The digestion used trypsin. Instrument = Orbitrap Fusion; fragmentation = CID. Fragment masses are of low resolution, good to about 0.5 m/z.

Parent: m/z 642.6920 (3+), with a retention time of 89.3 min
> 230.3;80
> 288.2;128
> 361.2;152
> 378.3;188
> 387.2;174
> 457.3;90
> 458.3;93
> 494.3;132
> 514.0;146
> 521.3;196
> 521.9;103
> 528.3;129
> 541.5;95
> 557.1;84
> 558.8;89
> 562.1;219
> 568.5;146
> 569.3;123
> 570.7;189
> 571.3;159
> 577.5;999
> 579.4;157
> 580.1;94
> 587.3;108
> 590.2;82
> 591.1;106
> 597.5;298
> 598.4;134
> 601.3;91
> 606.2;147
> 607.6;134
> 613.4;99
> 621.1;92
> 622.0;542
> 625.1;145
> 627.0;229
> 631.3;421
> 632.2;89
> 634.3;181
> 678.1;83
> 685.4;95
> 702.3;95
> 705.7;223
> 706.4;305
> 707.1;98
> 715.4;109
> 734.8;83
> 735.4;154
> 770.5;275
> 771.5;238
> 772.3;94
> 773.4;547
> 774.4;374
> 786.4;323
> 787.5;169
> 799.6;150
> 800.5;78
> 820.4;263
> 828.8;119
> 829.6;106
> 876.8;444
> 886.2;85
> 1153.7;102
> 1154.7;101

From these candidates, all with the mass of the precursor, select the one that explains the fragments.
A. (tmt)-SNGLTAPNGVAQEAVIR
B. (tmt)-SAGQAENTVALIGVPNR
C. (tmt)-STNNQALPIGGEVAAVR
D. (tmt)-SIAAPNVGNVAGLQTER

Candidate A: (tmt)-SNGLTAPNGVAQEAVIR. Per candidate, the matched b and y ions number 12 for A, 3 for B, 2 for C and 4 for D.

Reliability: 99%
Annotation: 288.2 is y2; 387.2 is y3; 458.3 is y4; 521.3 is b9(2+); 570.7 is b10(2+); 577.5 is y11(2+); 587.3 is y5; 597.5 is b11-H2O(2+); 601.3 is b4; 606.2 is b11(2+); 685.4 is b5-NH3; 702.3 is b5; 715.4 is y6; 734.8 is b13(2+); 770.5 is b14(2+); 773.4 is b6; 786.4 is y7; 787.5 is y7 iso1; 876.8 is b16(2+); 1153.7 is y11